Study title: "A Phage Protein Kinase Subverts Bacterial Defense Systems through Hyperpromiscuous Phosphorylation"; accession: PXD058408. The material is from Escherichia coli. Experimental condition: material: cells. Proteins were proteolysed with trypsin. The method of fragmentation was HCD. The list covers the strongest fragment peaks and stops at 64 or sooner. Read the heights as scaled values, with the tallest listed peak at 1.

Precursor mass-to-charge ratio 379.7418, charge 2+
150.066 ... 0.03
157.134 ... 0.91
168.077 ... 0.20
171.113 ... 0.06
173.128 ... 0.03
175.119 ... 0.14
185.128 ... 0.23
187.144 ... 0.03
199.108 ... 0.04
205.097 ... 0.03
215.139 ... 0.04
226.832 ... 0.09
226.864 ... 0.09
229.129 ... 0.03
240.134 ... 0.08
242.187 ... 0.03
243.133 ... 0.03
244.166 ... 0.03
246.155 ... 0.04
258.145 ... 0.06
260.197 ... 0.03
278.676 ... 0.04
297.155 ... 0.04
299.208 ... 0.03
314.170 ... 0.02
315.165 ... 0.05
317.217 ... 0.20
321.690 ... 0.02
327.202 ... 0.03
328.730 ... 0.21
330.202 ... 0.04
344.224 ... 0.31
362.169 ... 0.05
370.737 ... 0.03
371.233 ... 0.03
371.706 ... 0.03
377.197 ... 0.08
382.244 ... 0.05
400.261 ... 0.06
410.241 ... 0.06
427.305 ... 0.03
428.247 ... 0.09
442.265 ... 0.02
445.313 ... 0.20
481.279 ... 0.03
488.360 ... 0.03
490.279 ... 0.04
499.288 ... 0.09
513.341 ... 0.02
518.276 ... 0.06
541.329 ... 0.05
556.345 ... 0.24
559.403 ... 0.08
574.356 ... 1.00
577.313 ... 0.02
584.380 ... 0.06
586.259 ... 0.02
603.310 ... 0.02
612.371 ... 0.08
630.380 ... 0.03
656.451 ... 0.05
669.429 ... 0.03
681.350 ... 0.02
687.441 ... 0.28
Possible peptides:
1) ALEKGIK (almost certain, 99%)
Modified residues: none
Formula: C34H63N9O10
Calculated mass: 757.4698 Da
Explained intensity: 70%
Cleavages seen: 6 of 6
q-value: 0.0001
Protein: Large ribosomal subunit protein uL18 (rplR, P0C020)
Protein positions: 82-88
Neutral mass: 757.469 Da
Order taken from the database: none
Fragment ions:
150.066 ... 0.03 unknown
157.134 ... 0.91 a2
168.077 ... 0.20 unknown
171.113 ... 0.06 internal GI
173.128 ... 0.03 unknown
175.119 ... 0.14 unknown
185.128 ... 0.23 b2
187.144 ... 0.03 unknown
199.108 ... 0.04 unknown
205.097 ... 0.03 unknown
215.139 ... 0.04 internal LE-CO
226.832 ... 0.09 unknown
226.864 ... 0.09 unknown
229.129 ... 0.03 unknown
240.134 ... 0.08 internal EK-H2O
242.187 ... 0.03 y2-H2O
243.133 ... 0.03 internal LE
244.166 ... 0.03 unknown
246.155 ... 0.04 unknown
258.145 ... 0.06 internal EK
260.197 ... 0.03 y2
278.676 ... 0.04 y5-H2O^2
297.155 ... 0.04 internal EKG-H2O
299.208 ... 0.03 y3-H2O
314.170 ... 0.02 b3
315.165 ... 0.05 internal EKG
317.217 ... 0.20 y3
321.690 ... 0.02 unknown
327.202 ... 0.03 unknown
328.730 ... 0.21 unknown
330.202 ... 0.04 unknown
344.224 ... 0.31 y6^2
362.169 ... 0.05 unknown
370.737 ... 0.03 prec-H2O^2
371.233 ... 0.03 prec-NH3^2
371.706 ... 0.03 unknown
377.197 ... 0.08 unknown
382.244 ... 0.05 unknown
400.261 ... 0.06 unknown
410.241 ... 0.06 unknown
427.305 ... 0.03 y4-H2O
428.247 ... 0.09 internal LEKG
442.265 ... 0.02 b4
445.313 ... 0.20 y4
481.279 ... 0.03 b5-H2O
488.360 ... 0.03 unknown
490.279 ... 0.04 unknown
499.288 ... 0.09 b5
513.341 ... 0.02 unknown
518.276 ... 0.06 unknown
541.329 ... 0.05 unknown
556.345 ... 0.24 y5-H2O
559.403 ... 0.08 unknown
574.356 ... 1.00 y5
577.313 ... 0.02 unknown
584.380 ... 0.06 a6
586.259 ... 0.02 unknown
603.310 ... 0.02 unknown
612.371 ... 0.08 b6
630.380 ... 0.03 unknown
656.451 ... 0.05 unknown
669.429 ... 0.03 y6-H2O
681.350 ... 0.02 unknown
687.441 ... 0.28 y6